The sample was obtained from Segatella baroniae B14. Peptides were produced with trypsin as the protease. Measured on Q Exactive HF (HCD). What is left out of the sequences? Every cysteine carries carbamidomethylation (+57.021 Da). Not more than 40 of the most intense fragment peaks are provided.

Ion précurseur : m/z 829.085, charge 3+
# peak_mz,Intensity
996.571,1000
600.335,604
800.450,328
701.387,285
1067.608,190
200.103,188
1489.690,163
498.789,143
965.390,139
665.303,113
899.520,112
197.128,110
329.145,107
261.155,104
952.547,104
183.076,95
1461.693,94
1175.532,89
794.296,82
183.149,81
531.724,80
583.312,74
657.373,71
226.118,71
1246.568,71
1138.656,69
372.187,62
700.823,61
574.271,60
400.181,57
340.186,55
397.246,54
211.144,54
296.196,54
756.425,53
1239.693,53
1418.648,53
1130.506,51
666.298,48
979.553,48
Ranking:
1. AQEAAQTNEPIATAAPVVTPLENK, carrying a sodium ion in place of a proton (+21.982 Da) at an undetermined site [0.90]
Protein's organism: Segatella baroniae; Observed mass: 2484.233 Da
Peak annotations:
ion	m/z
b2-NH3	183.076
int PI-CO	183.149
int PV	197.128
b2	200.103
int PI	211.144
y2	261.155
int PVV	296.196
b3	329.145
int PLE	340.186
y3-H2O	372.187
int PVVT	397.246
b4	400.181
y9++	498.789
y5-NH3	583.312
y5	600.335
y6	701.387
y7	800.450
y8	899.520
b9	965.390
y9-NH3	979.553
y9	996.571
y10	1067.608
y11	1138.656
b11	1175.532
y12	1239.693
b12	1246.568
b14	1418.648
a15	1461.693
b15	1489.690